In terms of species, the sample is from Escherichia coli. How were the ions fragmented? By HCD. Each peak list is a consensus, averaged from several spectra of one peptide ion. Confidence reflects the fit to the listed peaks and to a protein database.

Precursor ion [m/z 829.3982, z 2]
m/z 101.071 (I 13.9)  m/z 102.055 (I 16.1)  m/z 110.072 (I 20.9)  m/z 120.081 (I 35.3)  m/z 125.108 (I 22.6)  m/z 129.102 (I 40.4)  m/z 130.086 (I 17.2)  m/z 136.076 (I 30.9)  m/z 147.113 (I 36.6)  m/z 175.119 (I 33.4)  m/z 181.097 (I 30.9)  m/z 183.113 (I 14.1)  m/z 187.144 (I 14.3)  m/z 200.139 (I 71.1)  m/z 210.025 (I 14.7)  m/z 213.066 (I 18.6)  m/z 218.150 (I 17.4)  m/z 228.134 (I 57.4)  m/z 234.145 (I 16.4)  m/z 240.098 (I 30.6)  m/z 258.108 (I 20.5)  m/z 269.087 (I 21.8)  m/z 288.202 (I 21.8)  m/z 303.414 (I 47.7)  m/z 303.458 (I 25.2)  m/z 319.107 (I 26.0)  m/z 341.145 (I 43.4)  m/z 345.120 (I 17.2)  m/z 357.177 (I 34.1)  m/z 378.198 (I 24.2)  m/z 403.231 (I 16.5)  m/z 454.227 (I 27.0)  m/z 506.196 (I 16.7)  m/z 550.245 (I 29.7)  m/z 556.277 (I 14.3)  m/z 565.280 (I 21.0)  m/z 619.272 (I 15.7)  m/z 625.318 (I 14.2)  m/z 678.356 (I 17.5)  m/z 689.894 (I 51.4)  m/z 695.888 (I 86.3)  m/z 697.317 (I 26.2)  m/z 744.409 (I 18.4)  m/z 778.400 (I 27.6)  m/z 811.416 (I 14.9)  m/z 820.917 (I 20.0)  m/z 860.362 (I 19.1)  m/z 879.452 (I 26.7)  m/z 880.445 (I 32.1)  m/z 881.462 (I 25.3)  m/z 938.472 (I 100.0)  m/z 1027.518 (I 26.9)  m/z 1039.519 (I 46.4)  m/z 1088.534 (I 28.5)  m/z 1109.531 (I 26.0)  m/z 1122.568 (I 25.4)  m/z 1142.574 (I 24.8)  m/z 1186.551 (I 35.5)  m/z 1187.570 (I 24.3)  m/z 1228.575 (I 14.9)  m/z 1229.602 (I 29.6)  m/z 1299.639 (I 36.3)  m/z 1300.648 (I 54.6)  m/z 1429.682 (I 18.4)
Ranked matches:
#1 EQTLM[Oxidation]TPYLQFDR (prob. 0.99)
Modifications: oxidation on M5 | Molecular formula: C73H112N18O24S | Monoisotopic mass: 1656.7818 Da | Matched intensity: 33% | From protein: Pantothenate kinase (coaA, P0A6I3) | Protein positions: 5-17 | Species: Escherichia coli
Annotated peaks: y7 = 938.472; y10 13C = 1300.648; y8 = 1039.519; b3-H2O = 341.145; y10 = 1299.639; y9 = 1186.551; immonium F = 120.081; y1 = 175.119; immonium Y = 136.076; b2-H2O = 240.098; b4-H2O = 454.227; y9-CH4SO = 1122.568; y9 13C = 1187.570; b2 = 258.108; y5 = 678.356; a1 = 102.055; b5 = 619.272; immonium Q = 101.071